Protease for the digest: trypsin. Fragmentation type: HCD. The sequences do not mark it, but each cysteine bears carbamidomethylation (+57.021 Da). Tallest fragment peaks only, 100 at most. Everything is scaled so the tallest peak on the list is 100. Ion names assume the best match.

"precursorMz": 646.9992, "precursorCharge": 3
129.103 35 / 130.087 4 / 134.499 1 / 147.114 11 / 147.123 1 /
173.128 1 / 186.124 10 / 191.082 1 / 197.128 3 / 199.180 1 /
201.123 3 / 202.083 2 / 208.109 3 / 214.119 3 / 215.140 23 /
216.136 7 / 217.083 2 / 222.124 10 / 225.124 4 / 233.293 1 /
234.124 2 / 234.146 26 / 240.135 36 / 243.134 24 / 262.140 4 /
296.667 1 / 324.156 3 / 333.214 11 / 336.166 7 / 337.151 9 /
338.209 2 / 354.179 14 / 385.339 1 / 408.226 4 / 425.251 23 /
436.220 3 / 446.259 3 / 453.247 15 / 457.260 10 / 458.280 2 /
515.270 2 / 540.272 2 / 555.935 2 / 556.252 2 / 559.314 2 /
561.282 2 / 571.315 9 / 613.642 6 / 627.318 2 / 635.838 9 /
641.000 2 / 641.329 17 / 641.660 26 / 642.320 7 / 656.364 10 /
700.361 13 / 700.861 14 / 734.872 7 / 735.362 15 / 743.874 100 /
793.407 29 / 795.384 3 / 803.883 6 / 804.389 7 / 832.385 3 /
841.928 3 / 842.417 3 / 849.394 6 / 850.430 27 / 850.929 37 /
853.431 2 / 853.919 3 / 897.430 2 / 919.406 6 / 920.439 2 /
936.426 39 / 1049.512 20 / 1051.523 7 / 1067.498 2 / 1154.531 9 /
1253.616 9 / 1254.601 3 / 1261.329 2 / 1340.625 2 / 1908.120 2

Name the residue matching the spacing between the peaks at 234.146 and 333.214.
The separation is 99.068, consistent with valine (V) at residue mass 99.068.

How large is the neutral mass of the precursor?
Neutral mass: 1937.976 Da; formula: (m/z − 1.00728) × 3.

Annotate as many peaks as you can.
129.103  y1-H2O
130.087  y1-NH3
147.114  y1
186.124  NV-CO internal
214.119  NV internal
215.140  EL-CO internal
216.136  y2-H2O
217.083  SE internal
222.124  b2-H2O
225.124  EL-H2O internal
234.146  y2
240.135  b2
243.134  EL internal
324.156  PPE internal
333.214  y3
336.166  b3-H2O
337.151  b3-NH3
354.179  b3
425.251  a4
436.220  b4-NH3
453.247  b4
457.260  y8++
540.272  b5
559.314  y5
571.315  y10++
627.318  y11-NH3++
635.838  y11++
641.000  p-H2O+++
641.329  p-NH3+++
641.660  p-NH3+++ isotope
642.320  b11++
656.364  y6
700.361  y12++
700.861  y12++ isotope
734.872  y13-H2O++
735.362  y13-NH3++
743.874  y13++
793.407  y14++
795.384  b14-NH3++
803.883  b14++
804.389  b14++ isotope
841.928  y15-NH3++
850.430  y15++
850.929  y15++ isotope
853.431  b15++

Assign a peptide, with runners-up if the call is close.
1. [-17.0265]-QKNVSEELDRTPPEVSK | 0.99

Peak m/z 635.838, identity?
m/z 635.838 is labelled y11++, which refers to the last 11 residues (ELDRTPPEVSK), charge 2+.

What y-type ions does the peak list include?
y1, y2, y3, y5, y6, y8, y10, y11, y12, y13, y14 and y15.